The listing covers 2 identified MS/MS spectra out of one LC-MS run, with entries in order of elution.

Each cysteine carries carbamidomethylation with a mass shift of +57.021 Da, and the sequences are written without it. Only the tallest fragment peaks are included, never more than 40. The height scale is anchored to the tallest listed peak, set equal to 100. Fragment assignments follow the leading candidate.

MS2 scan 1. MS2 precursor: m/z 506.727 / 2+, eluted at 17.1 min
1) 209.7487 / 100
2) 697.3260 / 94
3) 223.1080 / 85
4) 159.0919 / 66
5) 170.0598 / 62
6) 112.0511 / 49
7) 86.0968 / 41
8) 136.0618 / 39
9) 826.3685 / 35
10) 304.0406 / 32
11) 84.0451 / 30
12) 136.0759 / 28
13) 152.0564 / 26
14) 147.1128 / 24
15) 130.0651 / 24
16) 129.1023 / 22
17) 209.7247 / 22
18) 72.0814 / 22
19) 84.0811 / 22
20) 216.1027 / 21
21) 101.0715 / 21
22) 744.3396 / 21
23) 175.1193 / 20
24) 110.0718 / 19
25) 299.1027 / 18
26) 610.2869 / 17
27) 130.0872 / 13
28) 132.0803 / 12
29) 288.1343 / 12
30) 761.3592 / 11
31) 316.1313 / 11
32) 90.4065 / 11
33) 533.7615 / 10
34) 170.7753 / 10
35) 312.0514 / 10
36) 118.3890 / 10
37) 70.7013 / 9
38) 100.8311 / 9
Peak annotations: [(175.12, "y1+ +R"), (610.29, "y5+"), (697.33, "y6+ +S"), (826.37, "y7+ +E"), (316.13, "b2+ +WE"), (288.13, "a2+"), (84.05, "imm. E-H2O"), (136.08, "imm. Y"), (159.09, "imm. W")]
First choice: WESGYNTR [0.85]; alternatively something else [0.15]
Molecular formula: C44H61N13O15
Intensity explained: 29%
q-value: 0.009
Residues the ladder does not order: G4-T7

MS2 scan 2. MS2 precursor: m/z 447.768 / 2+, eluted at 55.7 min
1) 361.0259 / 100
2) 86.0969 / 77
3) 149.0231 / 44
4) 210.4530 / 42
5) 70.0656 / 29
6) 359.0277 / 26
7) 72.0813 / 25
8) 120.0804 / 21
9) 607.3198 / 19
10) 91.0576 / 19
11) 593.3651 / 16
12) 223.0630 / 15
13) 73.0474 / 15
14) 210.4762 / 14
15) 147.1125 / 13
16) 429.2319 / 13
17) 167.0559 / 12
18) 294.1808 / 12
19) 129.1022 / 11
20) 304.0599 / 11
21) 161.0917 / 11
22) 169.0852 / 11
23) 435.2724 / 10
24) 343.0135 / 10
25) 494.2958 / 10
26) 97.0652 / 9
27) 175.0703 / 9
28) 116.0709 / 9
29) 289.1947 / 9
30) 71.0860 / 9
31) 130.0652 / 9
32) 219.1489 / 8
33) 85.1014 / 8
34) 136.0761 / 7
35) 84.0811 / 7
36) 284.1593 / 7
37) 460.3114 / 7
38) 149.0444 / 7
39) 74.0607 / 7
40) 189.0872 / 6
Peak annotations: [(147.11, "y1+ +K"), (294.18, "y2+ +F"), (494.30, "y4+ +SI"), (593.37, "y5+ +V"), (189.09, "b2+ +ST"), (129.10, "y1-H2O+"), (284.16, "b3-H2O+"), (161.09, "a2+"), (72.08, "imm. V"), (74.06, "imm. T"), (84.08, "imm. K-NH3"), (86.10, "imm. L/I"), (120.08, "imm. F")]
First choice: STIVSIFK [0.85]; alternatively something else [0.15]
Molecular formula: C42H71N9O12
Intensity explained: 32%
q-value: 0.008
Residues the ladder does not order: S1-T2, S5-I6

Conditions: The digesting enzyme was trypsin. Note that the instrument was Q Exactive HF.